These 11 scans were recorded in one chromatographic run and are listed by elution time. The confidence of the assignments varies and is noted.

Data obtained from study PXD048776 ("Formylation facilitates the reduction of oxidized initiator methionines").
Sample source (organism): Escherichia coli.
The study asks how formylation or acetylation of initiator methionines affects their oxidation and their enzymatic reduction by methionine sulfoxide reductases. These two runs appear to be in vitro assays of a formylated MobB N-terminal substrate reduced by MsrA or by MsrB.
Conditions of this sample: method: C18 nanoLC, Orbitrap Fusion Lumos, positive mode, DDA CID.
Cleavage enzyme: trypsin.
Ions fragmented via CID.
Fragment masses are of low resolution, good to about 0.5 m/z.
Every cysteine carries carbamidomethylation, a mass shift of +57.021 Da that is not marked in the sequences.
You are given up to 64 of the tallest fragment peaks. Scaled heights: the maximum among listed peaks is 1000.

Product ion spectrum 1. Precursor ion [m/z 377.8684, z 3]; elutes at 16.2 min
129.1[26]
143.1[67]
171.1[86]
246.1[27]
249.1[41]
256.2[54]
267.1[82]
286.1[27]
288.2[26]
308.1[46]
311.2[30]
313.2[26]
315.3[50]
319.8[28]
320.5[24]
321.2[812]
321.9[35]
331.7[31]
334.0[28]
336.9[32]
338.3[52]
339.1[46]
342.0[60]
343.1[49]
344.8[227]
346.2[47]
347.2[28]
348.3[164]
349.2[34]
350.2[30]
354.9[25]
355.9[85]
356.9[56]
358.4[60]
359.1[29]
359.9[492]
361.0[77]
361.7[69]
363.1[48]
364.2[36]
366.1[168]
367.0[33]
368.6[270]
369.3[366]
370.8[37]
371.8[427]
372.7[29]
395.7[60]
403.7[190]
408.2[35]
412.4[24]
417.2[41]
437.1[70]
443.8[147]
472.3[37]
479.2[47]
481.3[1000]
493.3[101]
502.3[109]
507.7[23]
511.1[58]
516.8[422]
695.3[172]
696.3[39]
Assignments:
y2 +VK 246.1
y6 695.3
y6 2+ 348.3
y8 2+ +HE 481.3
y8 3+ 321.2
y9 2+ +A 516.8
y9 3+ 344.8
b2 +VA 171.1
b3 +H 308.1
b4 +E 437.1
b8 2+ 443.8
y7-H2O 2+ 403.7
a2 143.1
b9 2+ or y4-H2O 493.3
prec-H2O 3+ 371.8
y6 M+1 696.3
Call: VAHEPSHQVK (0.99)
Explained intensity: 56%
From protein: Uncharacterized HTH-type transcriptional regulator YgbI (ygbI, P52598)
Residues the ladder does not order: P5-Q8, V9-K10

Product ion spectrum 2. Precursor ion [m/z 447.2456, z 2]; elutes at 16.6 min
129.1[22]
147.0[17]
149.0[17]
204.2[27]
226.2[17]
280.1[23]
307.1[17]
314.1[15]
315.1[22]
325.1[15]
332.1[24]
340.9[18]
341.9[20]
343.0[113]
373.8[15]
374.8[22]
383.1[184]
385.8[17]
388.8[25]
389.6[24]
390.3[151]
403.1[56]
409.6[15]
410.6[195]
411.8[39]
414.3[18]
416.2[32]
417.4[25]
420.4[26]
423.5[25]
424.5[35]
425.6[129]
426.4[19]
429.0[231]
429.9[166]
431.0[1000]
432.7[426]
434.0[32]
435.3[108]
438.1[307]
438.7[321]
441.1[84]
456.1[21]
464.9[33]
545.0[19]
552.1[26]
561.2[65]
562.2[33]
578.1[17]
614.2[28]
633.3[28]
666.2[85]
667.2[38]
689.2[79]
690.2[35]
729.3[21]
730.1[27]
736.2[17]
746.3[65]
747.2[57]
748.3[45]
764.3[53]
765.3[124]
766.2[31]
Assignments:
y3 +ANK 332.1
y5 +GY 552.1
y6 +N 666.2
y7 +V 765.3
y7 2+ 383.1
b6 633.3
y3-NH3 315.1
b7-H2O 729.3
b7-NH3 730.1
prec-H2O 2+ 438.1
y6 M+1 667.2
y7 M+1 766.2
Call: KVNGYANK (0.98)
Explained intensity: 18%
From protein: Glutaredoxin 2 (grxB, P0AC61)
Residues the ladder does not order: G4-Y5, N7-K8

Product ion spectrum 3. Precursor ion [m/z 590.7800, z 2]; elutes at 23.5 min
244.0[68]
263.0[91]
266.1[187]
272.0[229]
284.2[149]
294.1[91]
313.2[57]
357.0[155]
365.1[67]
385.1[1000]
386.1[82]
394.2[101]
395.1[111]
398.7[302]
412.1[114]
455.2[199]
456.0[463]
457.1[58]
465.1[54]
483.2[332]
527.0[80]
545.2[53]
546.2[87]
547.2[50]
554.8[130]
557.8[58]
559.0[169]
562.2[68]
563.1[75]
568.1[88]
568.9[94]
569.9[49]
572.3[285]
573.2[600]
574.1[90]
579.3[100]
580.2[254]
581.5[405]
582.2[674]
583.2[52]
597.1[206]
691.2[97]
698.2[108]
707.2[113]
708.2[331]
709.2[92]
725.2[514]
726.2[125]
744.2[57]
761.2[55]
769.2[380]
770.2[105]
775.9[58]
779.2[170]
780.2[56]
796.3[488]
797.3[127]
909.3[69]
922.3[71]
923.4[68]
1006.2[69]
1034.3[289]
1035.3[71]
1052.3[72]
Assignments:
y2 +HK 284.2
y3 +Q 412.1
y4 +A 483.2
y5 +N 597.1
y6 +Q 725.2
y7 +A 796.3
y7 2+ 398.7
y8 +L 909.3
y8 2+ 455.2
b2 +[-17.0265]-QC 272.0
b3 +L 385.1
b4 +A 456.0
b6 +QN 698.2
b7 +A 769.2
b9 +QH 1034.3
y2-H2O 266.1
y3-H2O 394.2
y3-NH3 395.1
y4-H2O 465.1
y5-NH3 580.2
y6-NH3 708.2
y7-NH3 779.2
y9-NH3 1052.3
a2 244.0
a3 357.0
prec-H2O 2+ 582.2
b3 M+1 386.1
b4 M+1 457.1
y6-NH3 M+1 709.2
y6 M+1 726.2
b7 M+1 770.2
y7-NH3 M+1 780.2
y7 M+1 797.3
b9 M+1 1035.3
Call: [-17.0265]-QCLAQNAQHK (0.99)
Explained intensity: 69%
Residues the ladder does not order: Q1-C2

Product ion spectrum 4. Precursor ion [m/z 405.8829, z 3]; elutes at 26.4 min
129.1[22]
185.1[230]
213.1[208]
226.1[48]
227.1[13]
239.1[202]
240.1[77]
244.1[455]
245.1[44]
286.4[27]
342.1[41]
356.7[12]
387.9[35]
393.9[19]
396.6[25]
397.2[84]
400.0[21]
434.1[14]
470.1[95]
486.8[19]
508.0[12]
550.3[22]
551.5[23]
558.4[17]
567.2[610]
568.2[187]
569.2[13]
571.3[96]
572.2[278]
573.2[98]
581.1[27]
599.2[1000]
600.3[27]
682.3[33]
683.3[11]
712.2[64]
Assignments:
y5 572.2
b2 +DQ 244.1
y1-H2O 129.1
b2-H2O 226.1
prec-H2O 3+ 400.0
y5 M+1 573.2
Call: DQDREVLVNK (0.60)

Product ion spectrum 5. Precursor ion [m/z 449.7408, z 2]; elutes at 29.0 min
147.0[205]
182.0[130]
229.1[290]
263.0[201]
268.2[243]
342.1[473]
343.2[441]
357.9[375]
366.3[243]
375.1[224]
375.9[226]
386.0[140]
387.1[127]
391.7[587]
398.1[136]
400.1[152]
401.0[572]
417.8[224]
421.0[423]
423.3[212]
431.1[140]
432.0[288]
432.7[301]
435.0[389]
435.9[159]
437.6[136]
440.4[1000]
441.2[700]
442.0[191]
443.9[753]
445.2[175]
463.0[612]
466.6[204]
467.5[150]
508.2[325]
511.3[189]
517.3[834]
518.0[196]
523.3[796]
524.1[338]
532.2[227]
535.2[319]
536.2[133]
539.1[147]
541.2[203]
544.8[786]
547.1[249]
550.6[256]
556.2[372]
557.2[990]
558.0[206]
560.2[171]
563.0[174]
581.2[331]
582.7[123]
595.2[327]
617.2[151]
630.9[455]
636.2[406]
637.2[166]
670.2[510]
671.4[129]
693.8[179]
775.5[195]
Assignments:
y5 557.2
y6 +I 670.2
b3 +NNI 342.1
b5 +DV 556.2
b2 or y2-NH3 229.1
prec-H2O 2+ 440.4
y5 M+1 558.0
y6 M+1 671.4
Call: NNIDVPAR (0.90)
Explained intensity: 19%
From protein: Type I restriction enzyme EcoKI endonuclease subunit (hsdR, P08956)
Residues the ladder does not order: D4-V5, P6-R8

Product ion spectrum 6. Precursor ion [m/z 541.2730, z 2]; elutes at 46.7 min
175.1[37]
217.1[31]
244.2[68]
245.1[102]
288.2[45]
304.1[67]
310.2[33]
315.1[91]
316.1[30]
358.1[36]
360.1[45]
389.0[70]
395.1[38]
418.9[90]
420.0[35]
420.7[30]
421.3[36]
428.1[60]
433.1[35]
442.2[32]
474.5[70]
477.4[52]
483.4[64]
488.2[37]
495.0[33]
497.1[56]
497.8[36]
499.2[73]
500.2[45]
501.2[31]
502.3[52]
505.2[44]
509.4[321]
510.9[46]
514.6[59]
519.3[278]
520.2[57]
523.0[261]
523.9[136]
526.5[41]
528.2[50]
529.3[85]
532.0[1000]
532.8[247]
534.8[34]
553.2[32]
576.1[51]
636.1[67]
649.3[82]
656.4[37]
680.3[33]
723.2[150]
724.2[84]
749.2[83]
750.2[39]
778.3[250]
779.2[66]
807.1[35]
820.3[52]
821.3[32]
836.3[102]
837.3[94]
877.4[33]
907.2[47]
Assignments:
y1 +R 175.1
y2 +L 288.2
y4 +TL 502.3
y5 +M[+15.9949] 649.3
y6 +E 778.3
y7 +V 877.4
b3 +M[+15.9949]GV 304.1
b4 +E 433.1
b8 907.2
prec-H2O 2+ 532.0
y6 M+1 779.2
Call: M[+15.9949]GVEM[+15.9949]TLLR (0.98)
Explained intensity: 31%
From protein: DNA polymerase III subunit tau (dnaX, P06710)
Residues the ladder does not order: M1-G2, T6-L7

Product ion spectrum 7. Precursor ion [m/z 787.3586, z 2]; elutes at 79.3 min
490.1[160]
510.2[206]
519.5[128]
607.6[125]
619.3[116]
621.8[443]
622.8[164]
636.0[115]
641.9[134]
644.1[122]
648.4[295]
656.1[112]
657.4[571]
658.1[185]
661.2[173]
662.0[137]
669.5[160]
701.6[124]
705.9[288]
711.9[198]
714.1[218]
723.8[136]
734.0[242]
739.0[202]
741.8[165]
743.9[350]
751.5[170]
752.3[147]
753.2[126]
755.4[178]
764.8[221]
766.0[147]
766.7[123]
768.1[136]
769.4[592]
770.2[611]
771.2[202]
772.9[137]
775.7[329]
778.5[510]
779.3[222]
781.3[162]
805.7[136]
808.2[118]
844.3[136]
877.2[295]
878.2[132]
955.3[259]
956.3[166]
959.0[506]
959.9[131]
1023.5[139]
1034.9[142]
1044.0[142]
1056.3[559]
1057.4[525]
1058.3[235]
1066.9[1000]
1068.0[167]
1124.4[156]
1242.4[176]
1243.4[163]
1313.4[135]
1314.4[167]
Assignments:
y5 661.2
y6 +M[+15.9949] 808.2
y7 +F 955.3
y8 +T 1056.3
y9 +W 1242.4
y9 2+ 621.8
y10 +A 1313.4
y10 2+ 657.4
b5 619.3
b9-H2O 1124.4
prec-H2O 2+ 778.5
y7 M+1 956.3
y9 M+1 1243.4
Call: FIAWTFM[+15.9949]NDEQR (0.99)
Explained intensity: 24%
From protein: Ribosomal RNA large subunit methyltransferase F (rlmF, Q8X7W6)
Residues the ladder does not order: F1-I2, N8-R12

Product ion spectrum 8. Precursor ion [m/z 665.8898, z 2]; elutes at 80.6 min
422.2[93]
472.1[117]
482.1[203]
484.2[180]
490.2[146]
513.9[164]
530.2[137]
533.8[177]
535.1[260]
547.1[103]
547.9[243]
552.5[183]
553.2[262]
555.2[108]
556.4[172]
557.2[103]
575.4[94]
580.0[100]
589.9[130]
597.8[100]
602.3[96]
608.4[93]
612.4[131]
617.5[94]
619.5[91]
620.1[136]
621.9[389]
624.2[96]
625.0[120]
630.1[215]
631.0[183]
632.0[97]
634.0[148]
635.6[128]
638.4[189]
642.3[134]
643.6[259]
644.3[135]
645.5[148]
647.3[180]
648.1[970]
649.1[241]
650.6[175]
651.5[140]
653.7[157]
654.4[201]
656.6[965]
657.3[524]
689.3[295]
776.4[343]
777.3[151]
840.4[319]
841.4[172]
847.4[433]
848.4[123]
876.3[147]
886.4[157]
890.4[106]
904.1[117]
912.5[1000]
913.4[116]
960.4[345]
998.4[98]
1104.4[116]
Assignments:
y4 422.2
y5 +I 535.1
y7 +PG 689.3
y8 +S 776.4
y9 +A 847.4
y10 +L 960.4
b5 484.2
b6 +A 555.2
b7 +S 642.3
prec-H2O 2+ 656.6
y8 M+1 777.3
y9 M+1 848.4
Call: ISGILASPGIAFGK (0.90)
Explained intensity: 25%
From protein: Phosphoenolpyruvate-protein phosphotransferase (ptsI, P08839)
Residues the ladder does not order: I1-I4, P8-G9, A11-K14

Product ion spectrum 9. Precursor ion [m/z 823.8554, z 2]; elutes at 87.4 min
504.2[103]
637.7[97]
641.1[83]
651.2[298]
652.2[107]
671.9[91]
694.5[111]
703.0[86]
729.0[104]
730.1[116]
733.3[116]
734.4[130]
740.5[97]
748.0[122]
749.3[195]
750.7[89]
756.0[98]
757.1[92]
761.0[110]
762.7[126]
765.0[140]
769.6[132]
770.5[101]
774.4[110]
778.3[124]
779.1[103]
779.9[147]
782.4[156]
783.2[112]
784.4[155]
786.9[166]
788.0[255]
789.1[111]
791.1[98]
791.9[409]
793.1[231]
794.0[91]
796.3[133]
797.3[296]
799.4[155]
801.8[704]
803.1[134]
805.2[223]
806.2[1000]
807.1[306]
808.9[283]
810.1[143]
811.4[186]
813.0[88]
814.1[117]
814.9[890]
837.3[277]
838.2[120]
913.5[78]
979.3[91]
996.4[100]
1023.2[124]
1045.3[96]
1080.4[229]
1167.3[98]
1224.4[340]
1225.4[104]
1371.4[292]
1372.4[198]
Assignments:
y4 504.2
y5 +F 651.2
y6 +W 837.3
y7 +W 1023.2
y8 +G 1080.4
y9 +S 1167.3
y10 +G 1224.4
y11 +F 1371.4
b7 810.1
b8 +W 996.4
prec-H2O 2+ 814.9
y5 M+1 652.2
y6 M+1 838.2
y10 M+1 1225.4
Call: M[+15.9949]QFGSGWWFNDQK (0.99)
Explained intensity: 27%
From protein: Uronate isomerase (uxaC, Q8XAI7)
Residues the ladder does not order: M1-Q2, N10-K13

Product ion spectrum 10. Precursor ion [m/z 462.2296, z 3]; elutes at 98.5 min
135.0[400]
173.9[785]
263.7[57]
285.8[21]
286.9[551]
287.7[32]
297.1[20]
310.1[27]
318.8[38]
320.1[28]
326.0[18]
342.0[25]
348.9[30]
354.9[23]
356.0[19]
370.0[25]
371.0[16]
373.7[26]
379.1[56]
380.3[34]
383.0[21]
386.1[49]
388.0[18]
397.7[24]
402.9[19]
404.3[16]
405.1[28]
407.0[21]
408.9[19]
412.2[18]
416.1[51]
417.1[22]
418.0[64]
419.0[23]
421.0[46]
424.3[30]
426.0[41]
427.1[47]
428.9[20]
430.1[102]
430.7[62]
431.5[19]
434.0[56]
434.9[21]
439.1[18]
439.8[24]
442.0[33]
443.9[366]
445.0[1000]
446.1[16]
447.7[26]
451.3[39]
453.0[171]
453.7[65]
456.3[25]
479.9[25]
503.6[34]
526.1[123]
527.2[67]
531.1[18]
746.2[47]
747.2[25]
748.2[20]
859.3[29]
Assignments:
y3 +FGR 379.1
y4 +F 526.1
b7 746.2
b8 +I 859.3
b8 2+ 430.1
b7 M+1 747.2
Call: TTDELDAIFFGR (0.90)
Explained intensity: 7%
From protein: 3-mercaptopyruvate sulfurtransferase (sseA, P58388)
Residues the ladder does not order: T1-A7, F10-R12

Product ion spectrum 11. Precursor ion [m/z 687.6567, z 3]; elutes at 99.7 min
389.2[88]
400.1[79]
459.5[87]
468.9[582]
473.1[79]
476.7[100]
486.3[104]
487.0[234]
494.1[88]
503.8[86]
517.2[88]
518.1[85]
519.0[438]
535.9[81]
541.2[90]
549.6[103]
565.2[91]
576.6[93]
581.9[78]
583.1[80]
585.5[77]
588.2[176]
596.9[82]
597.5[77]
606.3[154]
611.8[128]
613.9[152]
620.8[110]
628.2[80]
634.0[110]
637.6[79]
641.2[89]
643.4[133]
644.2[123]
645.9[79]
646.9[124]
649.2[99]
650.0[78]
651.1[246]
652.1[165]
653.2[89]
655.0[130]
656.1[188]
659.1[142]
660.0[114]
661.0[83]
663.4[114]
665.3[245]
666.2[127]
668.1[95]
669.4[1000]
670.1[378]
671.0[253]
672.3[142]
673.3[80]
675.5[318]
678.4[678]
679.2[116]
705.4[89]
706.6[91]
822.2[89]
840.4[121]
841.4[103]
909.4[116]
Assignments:
y8 909.4
b4 517.2
b9 2+ 541.2
b6-NH3 672.3
b5 or y5 588.2
b6-NH3 M+1 673.3
Call: QSWDATYNDASSFLNTLK (0.60)